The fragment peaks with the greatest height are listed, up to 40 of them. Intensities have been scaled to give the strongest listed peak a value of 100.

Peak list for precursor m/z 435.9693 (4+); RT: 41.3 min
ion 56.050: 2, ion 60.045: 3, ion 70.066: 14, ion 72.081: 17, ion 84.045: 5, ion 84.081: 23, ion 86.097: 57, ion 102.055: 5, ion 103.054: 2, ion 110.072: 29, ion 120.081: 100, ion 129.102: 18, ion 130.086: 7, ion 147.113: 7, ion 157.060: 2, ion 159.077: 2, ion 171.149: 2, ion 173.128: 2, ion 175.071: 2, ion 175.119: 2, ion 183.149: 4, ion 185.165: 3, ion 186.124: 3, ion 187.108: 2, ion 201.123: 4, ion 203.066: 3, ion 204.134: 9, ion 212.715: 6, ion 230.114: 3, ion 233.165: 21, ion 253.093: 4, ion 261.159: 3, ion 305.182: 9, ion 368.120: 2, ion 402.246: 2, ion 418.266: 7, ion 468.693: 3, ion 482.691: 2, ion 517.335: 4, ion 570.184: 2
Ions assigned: 60.045: imm(S); 72.081: imm(V); 84.081: imm(K-NH3); 86.097: imm(L/I); 110.072: imm(H); 120.081: imm(F); 129.102: y1-H2O; 130.086: y1-NH3; 147.113: y1; 159.077: internal-TG; 175.071: internal-SD-CO; 186.124: y2-H2O; 187.108: y2-NH3; 201.123: y4-NH3²⁺; 203.066: internal-SD; 204.134: y2; 233.165: a2; 253.093: internal-DH; 261.159: b2; 305.182: y3; 368.120: internal-DDH; 418.266: y4; 517.335: y5
Sequence: FLSDDHDLSGHVLTGK (prob. 90%)
Modified residues: none; Chemical formula: C76H117N21O26; Theoretical neutral mass: 1739.8479 Da; Precursor mass error: +0.1 ppm; Intensity explained: 84%; Backbone bonds with an ion: 6 of 15; Neutral mass: 1739.848 Da; Stretches of unproven order: F1-L2, S3-H11

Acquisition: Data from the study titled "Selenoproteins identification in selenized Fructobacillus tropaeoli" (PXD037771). Sample species: Fructobacillus tropaeoli. Conditions of this sample: strain: CRL 2034; material: cell-free extract; medium: MRSf; time: 24 h growth; extract: size-exclusion chromatography selenium peak fraction, trypsin digest. Proteins were cut into peptides with trypsin. These are HCD spectra acquired on Q Exactive HF.